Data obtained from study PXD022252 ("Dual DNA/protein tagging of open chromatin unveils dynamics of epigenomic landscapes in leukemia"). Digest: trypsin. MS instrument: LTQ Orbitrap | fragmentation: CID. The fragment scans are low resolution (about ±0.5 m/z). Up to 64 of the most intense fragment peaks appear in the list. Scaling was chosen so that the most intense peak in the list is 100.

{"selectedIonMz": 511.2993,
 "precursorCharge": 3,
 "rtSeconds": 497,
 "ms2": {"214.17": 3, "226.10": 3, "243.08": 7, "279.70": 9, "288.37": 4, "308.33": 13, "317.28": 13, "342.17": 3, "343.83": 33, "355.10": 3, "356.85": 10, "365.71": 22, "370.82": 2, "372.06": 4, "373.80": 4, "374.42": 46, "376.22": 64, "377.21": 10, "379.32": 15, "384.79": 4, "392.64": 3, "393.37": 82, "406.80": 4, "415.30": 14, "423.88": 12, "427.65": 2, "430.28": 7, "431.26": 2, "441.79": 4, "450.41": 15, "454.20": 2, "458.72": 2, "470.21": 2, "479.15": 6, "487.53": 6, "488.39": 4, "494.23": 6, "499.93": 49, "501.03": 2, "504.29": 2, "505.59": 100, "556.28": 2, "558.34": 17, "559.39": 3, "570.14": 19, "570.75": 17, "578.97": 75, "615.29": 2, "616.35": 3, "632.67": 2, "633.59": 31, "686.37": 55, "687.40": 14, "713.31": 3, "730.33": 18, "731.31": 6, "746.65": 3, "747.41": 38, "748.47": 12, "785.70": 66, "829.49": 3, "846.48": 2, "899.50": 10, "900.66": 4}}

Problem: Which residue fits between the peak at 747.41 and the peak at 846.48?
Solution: Here the gap is 99.07, a match for valine (V) with its residue mass of 99.07.

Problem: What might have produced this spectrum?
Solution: (+229.16)-TVQQVNQEK(+229.16) - 99%

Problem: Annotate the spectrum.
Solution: [(505.59, "p-H2O+++"), (393.37, "b5++"), (578.97, "b8++"), (376.22, "y1"), (686.37, "b4"), (374.42, "y4++"), (747.41, "y4"), (343.83, "b4++"), (365.71, "y4-NH3++ or y4-H2O++"), (558.34, "b3"), (450.41, "b6++"), (687.40, "b4 isotope"), (317.28, "y3++"), (423.88, "y5++"), (748.47, "y4 isotope"), (899.50, "b6"), (377.21, "y1 isotope"), (279.70, "b3++"), (430.28, "b2"), (900.66, "b6 isotope"), (829.49, "y5-NH3"), (616.35, "y3-NH3"), (559.39, "b3 isotope"), (846.48, "y5"), (431.26, "b2 isotope")]

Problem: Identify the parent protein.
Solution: DNA repair protein RAD50 (RAD50, Q92878), residues 824 to 832.

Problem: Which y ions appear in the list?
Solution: y1, y3, y4 and y5.

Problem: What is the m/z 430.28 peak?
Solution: The peak at m/z 430.28 comes from b2, that is, the first 2 residues (TV), charge 1+.